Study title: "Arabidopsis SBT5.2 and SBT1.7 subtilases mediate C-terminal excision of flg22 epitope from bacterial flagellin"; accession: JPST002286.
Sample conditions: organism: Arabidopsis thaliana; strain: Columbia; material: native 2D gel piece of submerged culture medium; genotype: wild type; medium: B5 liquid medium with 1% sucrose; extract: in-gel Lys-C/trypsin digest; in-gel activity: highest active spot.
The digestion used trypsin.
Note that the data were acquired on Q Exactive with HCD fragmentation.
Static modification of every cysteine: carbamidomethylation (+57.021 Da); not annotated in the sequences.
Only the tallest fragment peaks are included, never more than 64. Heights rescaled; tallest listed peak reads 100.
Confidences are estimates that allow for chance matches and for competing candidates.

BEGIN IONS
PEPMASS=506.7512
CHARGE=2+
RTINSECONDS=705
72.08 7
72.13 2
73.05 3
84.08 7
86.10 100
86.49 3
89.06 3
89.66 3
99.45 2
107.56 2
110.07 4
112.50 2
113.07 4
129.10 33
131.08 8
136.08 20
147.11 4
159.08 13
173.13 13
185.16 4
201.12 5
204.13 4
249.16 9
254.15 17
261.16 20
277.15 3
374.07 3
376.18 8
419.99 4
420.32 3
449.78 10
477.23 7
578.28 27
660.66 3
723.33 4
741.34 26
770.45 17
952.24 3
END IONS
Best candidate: ASLYTTDGGK (confidence 50%); alternatively ASIYTTDGGK (confidence 50%)
Leucine and isoleucine cannot be told apart here.
Precursor neutral mass: 1011.488 Da
Peak labels (top candidate): {"imm(K-NH3)": 84.08, "imm(L/I)": 86.10, "y1-H2O": 129.10, "a2": 131.08, "imm(Y)": 136.08, "y1": 147.11, "b2": 159.08, "internal-SL-CO": 173.13, "internal-SL": 201.12, "y2": 204.13, "b3-H2O": 254.15, "y3": 261.16, "y4": 376.18, "y5": 477.23, "y6": 578.28, "y7-H2O": 723.33, "y7": 741.34}